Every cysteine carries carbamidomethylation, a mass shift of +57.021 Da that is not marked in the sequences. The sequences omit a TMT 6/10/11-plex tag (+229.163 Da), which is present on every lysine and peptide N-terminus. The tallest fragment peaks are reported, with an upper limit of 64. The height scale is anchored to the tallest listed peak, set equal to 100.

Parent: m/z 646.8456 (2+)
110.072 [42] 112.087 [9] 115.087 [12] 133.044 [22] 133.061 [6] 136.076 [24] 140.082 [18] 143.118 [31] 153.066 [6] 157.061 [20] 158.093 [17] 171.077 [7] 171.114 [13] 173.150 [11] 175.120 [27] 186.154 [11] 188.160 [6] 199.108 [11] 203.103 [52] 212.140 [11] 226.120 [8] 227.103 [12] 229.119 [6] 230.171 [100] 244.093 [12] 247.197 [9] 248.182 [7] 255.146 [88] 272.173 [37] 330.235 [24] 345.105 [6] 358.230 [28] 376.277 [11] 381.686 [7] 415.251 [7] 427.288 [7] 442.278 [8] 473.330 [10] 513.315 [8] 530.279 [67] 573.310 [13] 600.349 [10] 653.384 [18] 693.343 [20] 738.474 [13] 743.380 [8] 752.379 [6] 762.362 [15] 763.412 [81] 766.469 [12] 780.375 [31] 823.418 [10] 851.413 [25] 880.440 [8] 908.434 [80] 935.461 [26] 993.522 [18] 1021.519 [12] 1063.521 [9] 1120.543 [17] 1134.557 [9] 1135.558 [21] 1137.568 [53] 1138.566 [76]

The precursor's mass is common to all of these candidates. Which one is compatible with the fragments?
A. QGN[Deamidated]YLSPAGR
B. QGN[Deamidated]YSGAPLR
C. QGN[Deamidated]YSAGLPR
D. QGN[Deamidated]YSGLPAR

Answer C: QGN[Deamidated]YSAGLPR. Matched b and y ions: 8 for A, 11 for B, 15 for C and 10 for D.

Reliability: firm
Fragment assignments: imm R-NH3 (112.09); imm Y (136.08); int(GL-CO) (143.12); y1-NH3 (158.09); int(GL) (171.11); y1 (175.12); tag ion (230.17); y2-NH3 (255.15); y2 (272.17); a1 (330.24); b1 (358.23); b2 (415.25); y4 (442.28); y5 (513.32); b3 (530.28); y6 (600.35); b4 (693.34); a5 (752.38); b5-H2O (762.36); y7 (763.41); b5 (780.38); a6 (823.42); b6 (851.41); a7 (880.44); b7 (908.43); y9 (935.46); a8 (993.52); b8 (1021.52)